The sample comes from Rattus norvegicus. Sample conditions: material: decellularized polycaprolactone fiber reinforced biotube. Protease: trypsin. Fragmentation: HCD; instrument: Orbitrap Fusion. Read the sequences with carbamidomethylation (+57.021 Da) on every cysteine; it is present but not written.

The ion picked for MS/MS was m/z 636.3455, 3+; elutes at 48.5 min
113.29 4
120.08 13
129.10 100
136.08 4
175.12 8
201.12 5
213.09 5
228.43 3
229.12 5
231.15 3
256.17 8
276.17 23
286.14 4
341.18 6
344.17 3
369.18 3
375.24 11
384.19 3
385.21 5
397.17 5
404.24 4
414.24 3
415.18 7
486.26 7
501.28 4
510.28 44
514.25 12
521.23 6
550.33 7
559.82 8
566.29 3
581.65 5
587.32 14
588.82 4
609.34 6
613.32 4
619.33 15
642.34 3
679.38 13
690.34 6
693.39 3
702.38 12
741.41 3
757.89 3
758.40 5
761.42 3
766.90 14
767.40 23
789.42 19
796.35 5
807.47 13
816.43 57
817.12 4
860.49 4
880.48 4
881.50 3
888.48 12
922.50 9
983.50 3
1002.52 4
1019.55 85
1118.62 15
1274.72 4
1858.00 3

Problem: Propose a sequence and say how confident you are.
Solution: FKVEEGVVPDKEYVLR 0.99

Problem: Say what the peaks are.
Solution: immonium F 120.08, immonium Y 136.08, y1 175.12, internal VE-CO 201.12, internal PD 213.09, internal VE 229.12, internal GVV 256.17, b2 276.17, internal EGV 286.14, internal PDK 341.18, b3 375.24, internal EGVV 385.21, y6 2+ 404.24, internal VEEG 415.18, internal KVEE 486.26, y8-H2O 2+ 501.28, y8 2+ 510.28, y4 550.33, y9 2+ 559.82, y15 3+ 587.32, y5 679.38, b6 690.34, y12 2+ 702.38, y13-H2O 2+ 757.89, y13-H2O 2+ 13C 758.40, a7 761.42, y13 2+ 766.90, y13 2+ 13C 767.40, b7 789.42, y6 807.47, y14 2+ 816.43, a8 860.49, y15 2+ 880.48, b8 888.48, y7 922.50, y8-NH3 1002.52, y8 1019.55, y9 1118.62